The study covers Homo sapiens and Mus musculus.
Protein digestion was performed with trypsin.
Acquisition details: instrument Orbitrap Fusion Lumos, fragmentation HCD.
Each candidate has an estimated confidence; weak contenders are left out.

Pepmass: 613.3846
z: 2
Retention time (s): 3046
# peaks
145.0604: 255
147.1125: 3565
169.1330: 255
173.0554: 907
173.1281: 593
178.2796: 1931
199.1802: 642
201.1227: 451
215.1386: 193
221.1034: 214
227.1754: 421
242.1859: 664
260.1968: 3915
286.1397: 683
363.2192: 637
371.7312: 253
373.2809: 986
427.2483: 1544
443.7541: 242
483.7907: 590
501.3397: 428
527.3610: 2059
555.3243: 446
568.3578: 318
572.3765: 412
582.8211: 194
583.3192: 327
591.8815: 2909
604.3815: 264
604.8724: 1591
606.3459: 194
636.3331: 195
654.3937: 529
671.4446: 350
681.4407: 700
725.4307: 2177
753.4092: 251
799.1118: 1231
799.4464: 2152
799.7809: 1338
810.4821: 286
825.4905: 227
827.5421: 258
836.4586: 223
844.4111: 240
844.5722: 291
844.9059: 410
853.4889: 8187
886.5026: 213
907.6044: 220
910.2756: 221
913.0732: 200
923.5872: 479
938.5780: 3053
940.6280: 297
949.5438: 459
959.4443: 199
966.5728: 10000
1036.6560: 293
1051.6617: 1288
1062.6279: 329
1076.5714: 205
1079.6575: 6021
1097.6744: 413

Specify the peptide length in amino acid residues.
It contains 10 residues.

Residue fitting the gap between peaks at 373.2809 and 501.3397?
Spacing 128.0588 -> glutamine (Q), residue mass 128.0586.

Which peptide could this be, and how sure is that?
[Carbamyl]-ELLRVAQILK
Match confidence: good, 85%
Could also be: something unlisted (speculative, 15%)

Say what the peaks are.
a1 = 145.0604; y1 = 147.1125; b1 = 173.0554; int LL-CO = 199.1802; int LL = 227.1754; y2-H2O = 242.1859; y2 = 260.1968; b2 = 286.1397; b6++ = 363.2192; y3 = 373.2809; b7++ = 427.2483; b8++ = 483.7907; y4 = 501.3397; y9++ = 527.3610; b4 = 555.3243; y5 = 572.3765; parent-H2O++ = 604.3815; parent-NH3++ = 604.8724; b5 = 654.3937; y6 = 671.4446; b6 = 725.4307; a7 = 825.4905; y7 = 827.5421; b7-NH3 = 836.4586; b7 = 853.4889; a8 = 938.5780; y8 = 940.6280; b8-NH3 = 949.5438; b8 = 966.5728; a9 = 1051.6617; b9-NH3 = 1062.6279; b9 = 1079.6575

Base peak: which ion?
The peak at m/z 966.5728 is b8: the first 8 residues (ELLRVAQI), charge 1+.

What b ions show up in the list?
b1, b2, b4, b5, b6, b7, b8 and b9.